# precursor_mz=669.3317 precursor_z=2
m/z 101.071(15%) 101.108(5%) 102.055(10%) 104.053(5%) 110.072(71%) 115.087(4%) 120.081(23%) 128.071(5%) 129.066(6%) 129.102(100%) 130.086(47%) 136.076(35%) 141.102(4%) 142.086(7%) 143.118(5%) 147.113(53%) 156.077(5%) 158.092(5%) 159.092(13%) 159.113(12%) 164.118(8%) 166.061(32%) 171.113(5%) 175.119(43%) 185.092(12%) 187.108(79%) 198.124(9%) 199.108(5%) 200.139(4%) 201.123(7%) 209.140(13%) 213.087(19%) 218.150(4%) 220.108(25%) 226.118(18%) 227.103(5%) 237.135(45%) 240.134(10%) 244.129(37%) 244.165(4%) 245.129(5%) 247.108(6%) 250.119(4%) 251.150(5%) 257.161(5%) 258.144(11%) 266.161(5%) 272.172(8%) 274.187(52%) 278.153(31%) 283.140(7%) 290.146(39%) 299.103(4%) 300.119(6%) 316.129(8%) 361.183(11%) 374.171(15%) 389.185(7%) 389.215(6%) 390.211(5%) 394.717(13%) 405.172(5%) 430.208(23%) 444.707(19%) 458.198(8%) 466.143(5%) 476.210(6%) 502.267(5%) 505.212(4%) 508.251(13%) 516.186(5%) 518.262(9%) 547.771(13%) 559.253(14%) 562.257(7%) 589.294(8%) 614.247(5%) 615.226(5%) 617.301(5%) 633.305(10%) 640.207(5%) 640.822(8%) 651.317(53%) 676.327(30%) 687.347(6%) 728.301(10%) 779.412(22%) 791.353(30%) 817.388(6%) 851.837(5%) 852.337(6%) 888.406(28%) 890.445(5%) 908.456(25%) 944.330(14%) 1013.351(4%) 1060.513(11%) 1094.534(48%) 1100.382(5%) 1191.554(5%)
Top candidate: GK(+58.01)WEKPFEMK
Certainty: leaning, 75%
Alternatives: another sequence or form - doubtful, 25%
Annotated peaks: 129.10 [y1-18], 147.11 [y1], 651.32 [y5], 1094.53 [y8], 130.09 [y1-17], 244.13 [b2], 278.15 [y2], 908.46 [y7], 430.21 [b3], 120.08 [imm(F)], 779.41 [y6], 226.12 [b2-18], 374.17 [int(PFE)], 559.25 [b4], 547.77 [y8^2], 159.09 [imm(W)], 1060.51 [b8], 633.31 [y5-18], 102.06 [imm(E)], 640.82 [y9^2], 389.19 [y3-18], 687.35 [b5], 1191.55 [b9], 227.10 [b2-17], 104.05 [imm(M)], 502.27 [int(EKPF)], 890.45 [y7-18], 390.21 [y6^2], 101.11 [imm(K)], 505.21 [int(PFEM)]

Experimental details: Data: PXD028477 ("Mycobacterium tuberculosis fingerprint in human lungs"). The study's record names Homo sapiens and Mycobacterium tuberculosis H37Rv. Digestion was done with trypsin. Acquired on Q Exactive HF-X.